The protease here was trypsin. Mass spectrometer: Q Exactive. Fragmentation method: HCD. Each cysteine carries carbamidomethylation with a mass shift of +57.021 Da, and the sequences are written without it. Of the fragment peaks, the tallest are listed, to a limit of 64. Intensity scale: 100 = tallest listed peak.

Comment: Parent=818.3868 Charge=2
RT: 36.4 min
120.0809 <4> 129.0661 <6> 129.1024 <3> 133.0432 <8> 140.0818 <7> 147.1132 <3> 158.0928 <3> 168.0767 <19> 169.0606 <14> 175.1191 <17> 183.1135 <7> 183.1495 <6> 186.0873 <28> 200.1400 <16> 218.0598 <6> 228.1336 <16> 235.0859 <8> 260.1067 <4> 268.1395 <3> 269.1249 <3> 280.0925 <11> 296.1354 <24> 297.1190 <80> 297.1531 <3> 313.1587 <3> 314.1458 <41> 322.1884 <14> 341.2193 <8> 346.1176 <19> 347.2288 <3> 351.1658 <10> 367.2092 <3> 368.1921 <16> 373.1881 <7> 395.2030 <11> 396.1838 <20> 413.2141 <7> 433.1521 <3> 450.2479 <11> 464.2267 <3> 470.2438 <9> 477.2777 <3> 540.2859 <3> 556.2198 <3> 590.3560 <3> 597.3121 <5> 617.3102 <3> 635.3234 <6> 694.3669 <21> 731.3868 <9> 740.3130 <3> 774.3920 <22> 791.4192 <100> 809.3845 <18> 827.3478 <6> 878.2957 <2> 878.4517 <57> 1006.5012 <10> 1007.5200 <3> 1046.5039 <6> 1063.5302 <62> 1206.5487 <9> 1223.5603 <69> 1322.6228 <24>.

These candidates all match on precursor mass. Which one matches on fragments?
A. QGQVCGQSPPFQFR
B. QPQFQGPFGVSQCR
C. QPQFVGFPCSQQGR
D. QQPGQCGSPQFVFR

Answer: A
The matched b and y ions number 14 for A, 1 for B, 1 for C and 2 for D.

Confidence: very strong
Matched peaks: 175.1191 -> y1, 322.1884 -> y2, 450.2479 -> y3, 597.3121 -> y4, 694.3669 -> y5, 791.4192 -> y6, 878.4517 -> y7, 1006.5012 -> y8, 1063.5302 -> y9, 1223.5603 -> y10, 1322.6228 -> y11, 186.0873 -> b2, 314.1458 -> b3, 413.2141 -> b4, 774.3920 -> y6-NH3, 1046.5039 -> y9-NH3, 168.0767 -> b2-H2O, 169.0606 -> b2-NH3, 296.1354 -> b3-H2O, 297.1190 -> b3-NH3, 395.2030 -> b4-H2O, 396.1838 -> b4-NH3, 556.2198 -> b5-NH3, 740.3130 -> b7-H2O, 827.3478 -> b8-H2O, 158.0928 -> a2, 809.3845 -> parent-H2O++, 200.1400 -> internal-QV-CO, 218.0598 -> internal-CG, 228.1336 -> internal-QV, 260.1067 -> internal-VC, 346.1176 -> internal-CGQ, 373.1881 -> internal-PFQ, 433.1521 -> internal-CGQS, 617.3102 -> internal-PPFQF, 120.0809 -> immonium F, 133.0432 -> immonium C(cam)